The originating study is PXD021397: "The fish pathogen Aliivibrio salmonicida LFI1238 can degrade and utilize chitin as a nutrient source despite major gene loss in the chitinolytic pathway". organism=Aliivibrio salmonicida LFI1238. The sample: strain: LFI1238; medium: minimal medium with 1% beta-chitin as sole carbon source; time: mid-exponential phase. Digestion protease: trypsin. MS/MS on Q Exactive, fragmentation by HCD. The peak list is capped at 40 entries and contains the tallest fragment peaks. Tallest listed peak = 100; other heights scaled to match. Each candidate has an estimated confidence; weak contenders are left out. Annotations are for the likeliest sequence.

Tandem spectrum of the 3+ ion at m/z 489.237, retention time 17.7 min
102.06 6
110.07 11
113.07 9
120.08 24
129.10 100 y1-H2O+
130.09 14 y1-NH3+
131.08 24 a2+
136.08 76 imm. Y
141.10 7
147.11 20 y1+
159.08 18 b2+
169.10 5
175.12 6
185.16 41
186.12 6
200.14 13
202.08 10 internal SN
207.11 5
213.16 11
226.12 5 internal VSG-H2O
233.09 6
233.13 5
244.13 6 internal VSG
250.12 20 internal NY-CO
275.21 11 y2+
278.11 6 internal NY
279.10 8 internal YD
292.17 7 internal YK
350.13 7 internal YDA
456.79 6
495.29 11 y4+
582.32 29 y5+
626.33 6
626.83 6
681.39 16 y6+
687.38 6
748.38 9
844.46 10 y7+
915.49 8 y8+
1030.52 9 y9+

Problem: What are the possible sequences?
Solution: ASNYDAYVSGYKK
Certainty: 99%
Lower-ranked matches: none found

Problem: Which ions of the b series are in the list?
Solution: b2.